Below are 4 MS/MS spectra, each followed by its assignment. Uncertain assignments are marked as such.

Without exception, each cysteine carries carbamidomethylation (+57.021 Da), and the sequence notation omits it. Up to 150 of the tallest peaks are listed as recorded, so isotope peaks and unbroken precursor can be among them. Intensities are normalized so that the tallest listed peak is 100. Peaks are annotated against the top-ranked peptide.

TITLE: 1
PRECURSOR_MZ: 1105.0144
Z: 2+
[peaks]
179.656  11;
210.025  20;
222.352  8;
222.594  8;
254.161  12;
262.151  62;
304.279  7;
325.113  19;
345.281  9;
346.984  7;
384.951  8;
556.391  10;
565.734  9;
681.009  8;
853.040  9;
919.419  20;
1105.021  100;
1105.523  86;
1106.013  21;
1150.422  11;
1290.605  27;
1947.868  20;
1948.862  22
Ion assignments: 262.15 y2 +SR; 919.42 y10; 254.16 b2 +RP; 1290.61 b12; 1947.87 b20; 1948.86 b20+i
Call: RPAVASNTYQSDATQAGGGDSR
Estimated probability: 60%
Alternatives: another sequence or form (confidence 40%)

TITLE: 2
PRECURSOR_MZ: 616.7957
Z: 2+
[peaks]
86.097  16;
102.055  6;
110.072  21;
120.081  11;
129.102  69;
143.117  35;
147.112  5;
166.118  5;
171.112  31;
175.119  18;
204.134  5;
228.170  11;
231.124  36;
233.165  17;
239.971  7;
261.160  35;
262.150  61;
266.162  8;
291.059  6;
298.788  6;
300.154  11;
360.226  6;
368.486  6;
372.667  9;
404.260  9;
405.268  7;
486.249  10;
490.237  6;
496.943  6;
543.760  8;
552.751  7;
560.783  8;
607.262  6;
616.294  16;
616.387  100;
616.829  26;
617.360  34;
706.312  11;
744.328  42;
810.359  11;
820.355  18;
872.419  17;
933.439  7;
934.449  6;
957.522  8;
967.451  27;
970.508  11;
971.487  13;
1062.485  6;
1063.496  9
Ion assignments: 175.12 y1 +R; 262.15 y2 +S; 490.24 y4 +NN; 706.31 y6 +SE; 820.36 y7 +N; 933.44 y8 +L; 1062.49 y9 +E; 171.11 b2 +AV; 300.15 b3 +E; 143.12 a2; 86.10 imm(L/I); 102.06 imm(E); 934.45 y8+i
Call: AVELNSENNSR
Estimated probability: 99%
PTMs: none; Molecular formula: C48H81N17O21; Precursor error: -2.0 ppm; Stretches of unproven order: A1-V2, S6-E7

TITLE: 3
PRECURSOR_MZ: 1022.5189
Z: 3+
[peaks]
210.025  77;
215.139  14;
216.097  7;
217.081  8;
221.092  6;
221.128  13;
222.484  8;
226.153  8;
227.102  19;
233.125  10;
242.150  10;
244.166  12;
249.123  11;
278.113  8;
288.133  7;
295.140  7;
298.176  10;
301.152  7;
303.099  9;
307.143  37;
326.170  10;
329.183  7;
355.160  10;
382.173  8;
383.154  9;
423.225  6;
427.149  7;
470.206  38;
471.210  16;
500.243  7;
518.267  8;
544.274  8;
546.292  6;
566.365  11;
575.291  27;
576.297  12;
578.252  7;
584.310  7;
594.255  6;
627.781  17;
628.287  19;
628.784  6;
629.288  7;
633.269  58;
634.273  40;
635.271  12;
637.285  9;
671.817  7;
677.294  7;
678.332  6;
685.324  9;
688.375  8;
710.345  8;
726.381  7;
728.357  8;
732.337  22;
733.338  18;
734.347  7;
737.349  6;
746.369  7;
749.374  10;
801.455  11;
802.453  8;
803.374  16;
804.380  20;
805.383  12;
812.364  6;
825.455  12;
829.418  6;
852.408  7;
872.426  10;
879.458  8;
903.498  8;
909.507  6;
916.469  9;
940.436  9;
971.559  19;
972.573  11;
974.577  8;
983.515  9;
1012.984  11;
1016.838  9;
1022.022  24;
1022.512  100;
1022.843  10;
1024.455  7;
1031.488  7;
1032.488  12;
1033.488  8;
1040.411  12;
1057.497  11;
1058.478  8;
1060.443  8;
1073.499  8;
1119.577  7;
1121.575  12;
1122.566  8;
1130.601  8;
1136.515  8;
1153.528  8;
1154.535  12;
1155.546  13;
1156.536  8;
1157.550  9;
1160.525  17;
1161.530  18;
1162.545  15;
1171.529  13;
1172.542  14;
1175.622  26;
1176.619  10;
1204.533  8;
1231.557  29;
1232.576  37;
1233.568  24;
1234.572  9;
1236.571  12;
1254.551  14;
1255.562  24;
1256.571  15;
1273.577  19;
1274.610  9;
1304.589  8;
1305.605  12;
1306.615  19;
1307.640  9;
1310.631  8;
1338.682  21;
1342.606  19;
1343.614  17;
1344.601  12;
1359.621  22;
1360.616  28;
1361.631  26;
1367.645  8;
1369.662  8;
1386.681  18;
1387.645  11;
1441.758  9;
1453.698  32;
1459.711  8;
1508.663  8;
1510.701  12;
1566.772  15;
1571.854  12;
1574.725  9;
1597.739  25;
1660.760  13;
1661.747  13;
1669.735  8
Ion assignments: 903.50 y7; 1175.62 y10 +GSQ; 1338.68 y11 +Y; 1453.70 y12 +D; 1566.77 y13 +L; 303.10 b2 +(+42.01)-ME; 1273.58 b11; 637.29 b11(2+); 1386.68 b12 +L; 940.44 b8-H2O; 1255.56 b11-H2O; 628.29 b11-H2O(2+); 1369.66 b12-NH3; 685.32 b12-NH3(2+); 1073.50 b19-NH3(2+); 1154.54 b20-H2O(2+); 1016.84 parent-NH3(3+); 1022.51 parent(3+); 628.78 b11-H2O(2+)+i; 629.29 b11-H2O(2+)+2i; 1022.84 parent(3+)+i; 1176.62 y10+i; 1256.57 b11-H2O+i
Call: (+42.01)-METPTMKPDTVLILDYGSQYTHLITR
Estimated probability: 90%
PTMs: acetylation on the N-terminus; Molecular formula: C136H217N33O43S2; Precursor error: +3.2 ppm; Stretches of unproven order: M1-E2, T3-V11, G17-Q19, Y20-R26

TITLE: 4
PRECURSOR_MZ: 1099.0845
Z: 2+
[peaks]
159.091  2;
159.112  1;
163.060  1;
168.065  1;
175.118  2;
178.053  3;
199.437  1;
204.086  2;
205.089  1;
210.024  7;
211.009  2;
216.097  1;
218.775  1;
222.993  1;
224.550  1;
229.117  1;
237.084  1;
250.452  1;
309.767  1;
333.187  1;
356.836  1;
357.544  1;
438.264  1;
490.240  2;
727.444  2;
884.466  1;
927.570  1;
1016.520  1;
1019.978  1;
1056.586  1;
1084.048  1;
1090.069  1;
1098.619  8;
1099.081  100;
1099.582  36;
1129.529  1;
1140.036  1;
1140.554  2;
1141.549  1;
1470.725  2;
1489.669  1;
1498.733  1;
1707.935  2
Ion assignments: 175.12 y1 +R; 333.19 y3 +TG; 727.44 y7; 927.57 y9 +SI; 1056.59 y10 +E; 1707.94 y16; 490.24 b4; 884.47 b8; 1470.73 b13; 1090.07 parent-H2O(2+); 1099.08 parent(2+); 1099.58 parent(2+)+i
Call: GFERPSPIQEESIPIALTGR
Estimated probability: 90%
PTMs: none; Molecular formula: C97H157N27O31; Precursor error: +0.3 ppm; Stretches of unproven order: G1-R4, P5-I8, Q9-E10, S12-I13, P14-L17, T18-G19

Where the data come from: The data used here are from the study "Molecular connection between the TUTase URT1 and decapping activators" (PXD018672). The sample under study is from Arabidopsis thaliana. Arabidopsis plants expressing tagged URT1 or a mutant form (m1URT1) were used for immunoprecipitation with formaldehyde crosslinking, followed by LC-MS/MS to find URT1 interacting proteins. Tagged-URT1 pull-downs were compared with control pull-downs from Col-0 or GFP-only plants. Peptides were generated by digestion with trypsin.